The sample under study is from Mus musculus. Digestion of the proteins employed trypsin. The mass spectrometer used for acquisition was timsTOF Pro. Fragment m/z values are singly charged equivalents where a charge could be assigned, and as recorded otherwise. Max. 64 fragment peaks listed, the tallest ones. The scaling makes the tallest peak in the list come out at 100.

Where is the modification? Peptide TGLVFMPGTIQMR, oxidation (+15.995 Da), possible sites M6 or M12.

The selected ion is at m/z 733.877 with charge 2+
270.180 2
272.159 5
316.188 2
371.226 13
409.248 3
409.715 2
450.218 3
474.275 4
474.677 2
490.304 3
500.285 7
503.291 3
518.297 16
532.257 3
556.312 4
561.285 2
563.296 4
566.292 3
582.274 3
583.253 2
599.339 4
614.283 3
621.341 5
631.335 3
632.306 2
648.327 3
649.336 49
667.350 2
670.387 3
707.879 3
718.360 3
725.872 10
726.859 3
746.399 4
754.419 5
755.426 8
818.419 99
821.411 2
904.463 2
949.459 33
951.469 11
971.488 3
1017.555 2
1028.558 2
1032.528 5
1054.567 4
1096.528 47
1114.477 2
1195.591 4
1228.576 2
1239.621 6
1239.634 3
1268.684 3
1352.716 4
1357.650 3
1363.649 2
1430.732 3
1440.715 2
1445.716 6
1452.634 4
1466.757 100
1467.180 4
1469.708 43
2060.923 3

The site turns out to be M12: TGLVFMPGTIQM(ox)R. The signal assigned to y4 at 563.296, b6 at 649.336 and y7 at 818.419 is compatible with M12 and not with M6.

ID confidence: firm, 99%
Labelled peaks: 270.180 = internal-GLV; 272.159 = b3; 371.226 = b4; 409.715 = y7²⁺; 450.218 = y3; 490.304 = a5; 500.285 = b5-H2O; 518.297 = b5; 563.296 = y4; 621.341 = a6; 631.335 = b6-H2O; 649.336 = b6; 746.399 = b7; 754.419 = y7-CH4SO; 818.419 = y7; 904.463 = b9; 949.459 = y8; 1017.555 = b10; 1032.528 = y9-CH4SO; 1096.528 = y9; 1195.591 = y10; 1466.757 = p